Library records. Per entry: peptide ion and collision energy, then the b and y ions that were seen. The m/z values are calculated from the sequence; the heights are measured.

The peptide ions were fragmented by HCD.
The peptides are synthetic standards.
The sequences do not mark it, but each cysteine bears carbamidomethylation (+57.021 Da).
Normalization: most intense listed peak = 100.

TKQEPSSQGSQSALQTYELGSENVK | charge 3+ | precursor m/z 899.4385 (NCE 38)
147.113 28 y1
230.150 38 b2
244.129 4 b4(2+)
246.181 20 y2
358.208 30 b3
360.224 51 y3
472.228 4 b9(2+)
487.251 41 b4
489.267 24 y4
515.744 4 b10(2+)
570.283 3 y10(2+)
576.299 34 y5
584.304 6 b5
623.289 10 b12(2+)
633.320 100 y6
634.312 30 y11(2+)
658.807 8 b13(2+)
671.336 7 b6
715.350 4 b14(2+)
746.404 70 y7
758.368 9 b7
875.447 41 y8
877.434 4 y16(2+)
886.427 16 b8
943.448 9 b9
1030.480 10 b10
1038.510 36 y9
1104.524 3 b21(2+)
1139.558 38 y10
1158.539 6 b11
1267.616 12 y11
1316.608 7 b13
1380.701 5 y12
1429.692 7 b14
1557.750 3 b15

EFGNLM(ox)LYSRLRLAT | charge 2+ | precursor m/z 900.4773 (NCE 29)
191.103 6 y2
277.118 11 b2
334.140 5 b3
448.183 22 b4
460.288 17 y4
546.830 6 y9(2+)
561.267 19 b5
573.372 20 y5
620.348 6 y10(2+)
676.890 8 y11(2+)
729.473 6 y6
748.888 52 b12(2+)
762.422 11 y13(2+)
805.430 24 b13(2+)
835.956 100 y14(2+)
840.948 59 b14(2+)
1227.583 7 b10

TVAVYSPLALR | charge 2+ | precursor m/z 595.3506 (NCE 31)
175.119 4 y1
201.123 34 b2
272.160 40 b3
285.192 2 y5(2+)
288.203 2 y2
359.240 2 y3
371.229 9 b4
410.240 1 y7(2+)
472.324 1 y4
534.292 2 b5
569.377 100 y5
621.324 2 b6
656.409 26 y6
819.472 50 y7
918.541 18 y8
989.578 64 y9
1088.646 1 y10